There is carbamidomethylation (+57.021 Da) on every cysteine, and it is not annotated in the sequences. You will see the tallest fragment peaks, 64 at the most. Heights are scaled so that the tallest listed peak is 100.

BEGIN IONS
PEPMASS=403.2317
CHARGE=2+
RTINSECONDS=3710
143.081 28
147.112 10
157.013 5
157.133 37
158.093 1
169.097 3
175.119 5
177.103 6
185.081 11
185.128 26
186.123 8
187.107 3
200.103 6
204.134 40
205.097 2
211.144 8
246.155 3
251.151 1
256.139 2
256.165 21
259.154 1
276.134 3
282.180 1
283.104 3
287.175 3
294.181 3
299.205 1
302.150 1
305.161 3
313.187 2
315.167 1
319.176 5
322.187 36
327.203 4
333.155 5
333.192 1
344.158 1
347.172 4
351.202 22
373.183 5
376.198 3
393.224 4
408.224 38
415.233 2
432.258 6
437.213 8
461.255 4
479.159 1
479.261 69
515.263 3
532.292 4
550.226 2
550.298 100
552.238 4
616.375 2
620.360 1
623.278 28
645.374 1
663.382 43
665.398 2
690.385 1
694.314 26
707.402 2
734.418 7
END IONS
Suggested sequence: AALAAGFGK
Probability: 99%
PTMs: none
Molecular formula: C37H60N10O10
Calculated mass: 804.4494 Da
Precursor mass error: -0.7 ppm
Intensity explained: 61%
Bond coverage: 8 of 8
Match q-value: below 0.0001
Protein match: Microtubule-binding protein (B9G79_12885, A0A1Z3NAC3)
Neutral mass: 804.449 Da
Order not shown by the fragments: none
Marked peaks:
| m/z | ion |
|---|---|
| 143.081 | b2 |
| 147.112 | y1 |
| 177.103 | internal-GF-CO |
| 186.123 | y2-H2O |
| 187.107 | y2-NH3 |
| 200.103 | internal-AAG |
| 204.134 | y2 |
| 205.097 | internal-GF |
| 256.165 | b3 |
| 276.134 | internal-AGF |
| 299.205 | a4 |
| 313.187 | internal-LAAG |
| 327.203 | b4 |
| 333.155 | internal-AGFG |
| 333.192 | y3-H2O |
| 347.172 | internal-AAGF |
| 351.202 | y3 |
| 408.224 | y4 |
| 479.261 | y5 |
| 550.298 | y6 |
| 663.382 | y7 |
| 734.418 | y8 |
Probably mixed in: LAADDFR (2+), giving y1 175.119, b2 185.128, y2 322.187, y3 437.213, y4 552.238, y5 623.278, y6 694.314

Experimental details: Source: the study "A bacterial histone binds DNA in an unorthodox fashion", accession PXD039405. The sample: organism: Bdellovibrio bacteriovorus; material: cells; extract: whole cell extract; method: Q Exactive, HCD, 120 min gradient. Enzymatic digestion was performed using trypsin. Peptide fragmentation: HCD.